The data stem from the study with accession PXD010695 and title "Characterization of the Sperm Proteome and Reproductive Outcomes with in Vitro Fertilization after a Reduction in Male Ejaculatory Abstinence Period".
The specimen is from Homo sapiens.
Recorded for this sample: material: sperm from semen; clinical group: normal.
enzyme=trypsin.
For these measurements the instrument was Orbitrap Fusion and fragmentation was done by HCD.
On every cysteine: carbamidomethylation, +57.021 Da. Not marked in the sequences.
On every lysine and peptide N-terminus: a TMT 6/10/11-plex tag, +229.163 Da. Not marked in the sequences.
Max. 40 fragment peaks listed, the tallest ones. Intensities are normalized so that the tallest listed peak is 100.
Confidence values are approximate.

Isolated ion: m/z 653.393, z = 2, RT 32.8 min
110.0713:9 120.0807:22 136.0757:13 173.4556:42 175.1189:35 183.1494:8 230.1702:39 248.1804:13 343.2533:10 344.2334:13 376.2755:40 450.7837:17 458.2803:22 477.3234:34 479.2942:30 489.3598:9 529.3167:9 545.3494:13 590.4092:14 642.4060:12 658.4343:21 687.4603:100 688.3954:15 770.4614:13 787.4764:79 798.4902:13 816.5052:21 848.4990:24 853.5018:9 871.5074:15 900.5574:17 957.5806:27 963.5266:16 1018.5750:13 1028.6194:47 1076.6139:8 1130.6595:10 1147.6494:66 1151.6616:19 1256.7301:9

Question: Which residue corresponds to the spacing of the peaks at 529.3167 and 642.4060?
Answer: The residue mass of leucine or isoleucine (L/I) is 113.0841, which matches the gap of 113.0893.

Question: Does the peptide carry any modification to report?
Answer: No.

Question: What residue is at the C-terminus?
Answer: R, that is, arginine.

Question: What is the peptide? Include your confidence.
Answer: LDALQTFIR
Certainty: 0.99

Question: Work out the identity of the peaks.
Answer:
- whole tag, 230.17
- y1, 175.12
- y7, 848.50
- F immonium, 120.08
- b2, 458.28
- y8, 963.53
- b6, 871.51
- b5, 770.46
- b7, 1018.58
- b4, 642.41
- b1, 343.25
- b3, 529.32
- b6-H2O, 853.50

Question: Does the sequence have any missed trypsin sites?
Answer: Missed cleavages: none.